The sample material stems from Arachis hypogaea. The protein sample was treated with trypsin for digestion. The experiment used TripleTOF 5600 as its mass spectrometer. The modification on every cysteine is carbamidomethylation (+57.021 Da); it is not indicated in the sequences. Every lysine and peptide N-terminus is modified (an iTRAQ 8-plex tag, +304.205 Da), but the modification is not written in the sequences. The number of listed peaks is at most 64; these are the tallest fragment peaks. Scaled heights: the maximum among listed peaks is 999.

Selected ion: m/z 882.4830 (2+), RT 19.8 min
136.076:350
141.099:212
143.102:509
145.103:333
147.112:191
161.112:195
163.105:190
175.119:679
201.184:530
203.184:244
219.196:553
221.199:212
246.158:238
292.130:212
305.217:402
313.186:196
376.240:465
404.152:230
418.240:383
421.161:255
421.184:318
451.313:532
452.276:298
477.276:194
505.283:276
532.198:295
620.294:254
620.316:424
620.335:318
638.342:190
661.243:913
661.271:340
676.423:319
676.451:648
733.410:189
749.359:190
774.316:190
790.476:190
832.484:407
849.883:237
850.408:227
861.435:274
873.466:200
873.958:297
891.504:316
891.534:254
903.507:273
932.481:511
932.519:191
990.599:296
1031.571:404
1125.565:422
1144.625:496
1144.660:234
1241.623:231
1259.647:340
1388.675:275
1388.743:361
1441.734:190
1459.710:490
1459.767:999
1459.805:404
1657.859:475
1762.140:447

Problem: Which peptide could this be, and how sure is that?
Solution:
* AEDIVAINSESGVR: 99%

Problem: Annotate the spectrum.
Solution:
- 175.119: y1
- 418.240: y4
- 505.283: b2
- 620.316: b3
- 733.410: b4
- 832.484: b5
- 861.435: y8
- 873.466: parent-H2O++
- 873.958: parent-NH3++
- 903.507: b6
- 932.481: y9
- 1144.625: y11
- 1259.647: y12
- 1388.675: y13

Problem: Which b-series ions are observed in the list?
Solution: b2, b3, b4, b5 and b6.